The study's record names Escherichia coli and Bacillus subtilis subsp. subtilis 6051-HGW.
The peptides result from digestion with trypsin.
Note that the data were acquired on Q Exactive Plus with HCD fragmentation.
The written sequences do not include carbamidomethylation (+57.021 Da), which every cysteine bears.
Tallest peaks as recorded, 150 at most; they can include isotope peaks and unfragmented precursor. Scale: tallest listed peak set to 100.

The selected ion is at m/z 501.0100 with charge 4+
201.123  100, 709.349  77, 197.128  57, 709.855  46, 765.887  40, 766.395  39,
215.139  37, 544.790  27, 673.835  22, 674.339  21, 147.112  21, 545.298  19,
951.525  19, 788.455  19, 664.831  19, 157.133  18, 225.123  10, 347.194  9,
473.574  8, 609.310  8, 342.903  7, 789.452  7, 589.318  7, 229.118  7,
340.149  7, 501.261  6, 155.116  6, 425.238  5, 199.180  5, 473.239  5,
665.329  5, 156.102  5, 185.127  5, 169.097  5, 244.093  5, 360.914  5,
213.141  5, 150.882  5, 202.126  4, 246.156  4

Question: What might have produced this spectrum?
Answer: {"EIDILAEEHYAKLEAEK": "99%"}

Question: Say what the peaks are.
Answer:
| m/z | ion |
|---|---|
| 201.123 | internal ID-CO |
| 709.349 | y(12)^2 |
| 709.855 | y(12)^2 13C |
| 765.887 | y(13)^2 |
| 766.395 | y(13)^2 13C |
| 215.139 | a(2) |
| 544.790 | y(9)^2 |
| 673.835 | y(11)^2 |
| 674.339 | y(11)^2 13C |
| 147.112 | y(1) |
| 951.525 | y(8) |
| 788.455 | y(7) |
| 664.831 | y(11)-H2O^2 |
| 157.133 | internal LA-CO |
| 225.123 | b(2)-H2O |
| 347.194 | y(3) |
| 473.574 | y(12)^3 13C |
| 609.310 | y(10)^2 |
| 789.452 | y(7) 13C |
| 589.318 | y(5) |
| 229.118 | internal ID |
| 340.149 | b(3)-H2O |
| 473.239 | y(12)^3 |
| 665.329 | y(11)-H2O^2 13C |
| 185.127 | internal LA |
| 202.126 | internal ID-CO 13C |

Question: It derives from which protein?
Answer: 4-hydroxy-3-methylbut-2-en-1-yl diphosphate synthase (flavodoxin) (ispG, P54482, Bacillus subtilis), residues 351 to 367.

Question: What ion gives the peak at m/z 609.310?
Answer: m/z 609.310 corresponds to y(10)^2, i.e. the last 10 residues (EHYAKLEAEK), charge 2+.

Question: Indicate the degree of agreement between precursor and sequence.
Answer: The mass error is +0.3 ppm, as the calculated m/z is 501.0098.

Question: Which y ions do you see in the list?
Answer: y1, y3, y5, y7, y8, y9, y10, y11, y12 and y13.